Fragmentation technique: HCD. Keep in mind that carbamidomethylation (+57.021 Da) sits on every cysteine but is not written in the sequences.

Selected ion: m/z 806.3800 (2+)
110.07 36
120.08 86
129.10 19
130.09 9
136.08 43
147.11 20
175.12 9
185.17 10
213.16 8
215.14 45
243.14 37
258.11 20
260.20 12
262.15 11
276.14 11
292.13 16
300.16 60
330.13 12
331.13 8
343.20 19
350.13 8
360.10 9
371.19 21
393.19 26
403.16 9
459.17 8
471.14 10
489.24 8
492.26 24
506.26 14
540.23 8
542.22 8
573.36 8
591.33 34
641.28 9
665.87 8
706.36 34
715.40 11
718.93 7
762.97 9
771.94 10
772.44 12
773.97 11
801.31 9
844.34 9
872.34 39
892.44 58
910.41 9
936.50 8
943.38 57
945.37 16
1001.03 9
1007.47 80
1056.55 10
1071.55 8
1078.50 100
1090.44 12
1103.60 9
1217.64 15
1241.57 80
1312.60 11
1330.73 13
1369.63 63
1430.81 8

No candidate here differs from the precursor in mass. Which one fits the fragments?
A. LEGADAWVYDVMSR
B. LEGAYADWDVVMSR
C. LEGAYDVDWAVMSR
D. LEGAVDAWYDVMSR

LEGAYADWDVVMSR, listed as B. How many b and y ions does each candidate match? 10 for A, 15 for B, 11 for C and 10 for D.

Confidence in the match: high
Interpreted peaks: 175.12 [y1] | 262.15 [y2] | 393.19 [y3] | 492.26 [y4] | 591.33 [y5] | 706.36 [y6] | 892.44 [y7] | 1007.47 [y8] | 1078.50 [y9] | 1241.57 [y10] | 1312.60 [y11] | 1369.63 [y12] | 243.14 [b2] | 300.16 [b3] | 371.19 [b4] | 215.14 [a2] | 343.20 [a4] | 258.11 [internal EGA] | 292.13 [internal GAY] | 350.13 [internal YAD] | 136.08 [imm Y]